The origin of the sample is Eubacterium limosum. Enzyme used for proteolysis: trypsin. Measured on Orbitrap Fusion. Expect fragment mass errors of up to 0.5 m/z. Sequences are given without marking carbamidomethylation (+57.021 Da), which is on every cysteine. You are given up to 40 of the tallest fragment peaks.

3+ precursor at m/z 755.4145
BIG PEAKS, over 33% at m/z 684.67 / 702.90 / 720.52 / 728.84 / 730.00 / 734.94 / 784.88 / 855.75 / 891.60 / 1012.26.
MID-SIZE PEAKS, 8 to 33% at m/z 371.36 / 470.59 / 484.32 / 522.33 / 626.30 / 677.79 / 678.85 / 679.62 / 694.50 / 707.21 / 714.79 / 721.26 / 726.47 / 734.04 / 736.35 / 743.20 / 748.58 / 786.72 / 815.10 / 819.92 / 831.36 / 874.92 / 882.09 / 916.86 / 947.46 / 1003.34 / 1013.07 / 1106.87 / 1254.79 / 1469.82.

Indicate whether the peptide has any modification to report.
No, nothing to report.

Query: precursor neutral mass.
2263.222 Da, the result of (m/z minus 1.00728) times 3.

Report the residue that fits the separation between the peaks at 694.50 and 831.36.
Observed difference: 136.86. Matching residue: histidine (H). Residue mass: 137.06.

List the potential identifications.
LKEIAAAVNTPLVLHGGSSSGDK
Match probability: 0.99

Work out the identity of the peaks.
m/z 371.36: b3
m/z 484.32: b4
m/z 522.33: y11^2
m/z 626.30: b6
m/z 677.79: y14^2
m/z 694.50: y8
m/z 734.94: y15^2
m/z 784.88: y16^2
m/z 819.92: y17^2
m/z 831.36: y9
m/z 855.75: y18^2
m/z 882.09: y19-H2O^2
m/z 947.46: y20^2
m/z 1012.26: y21^2

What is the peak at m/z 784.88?
m/z 784.88 is labelled y16^2, which refers to the last 16 residues (VNTPLVLHGGSSSGDK), charge 2+.

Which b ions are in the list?
b3, b4 and b6.

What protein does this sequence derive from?
Class II fructose-bisphosphate aldolase (PTZ04_06885, A0ABT5UMJ7), residues 194 to 216 (other genes whose proteins hold it: 1).

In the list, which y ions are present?
y8, y9, y11, y14, y15, y16, y17, y18, y20 and y21.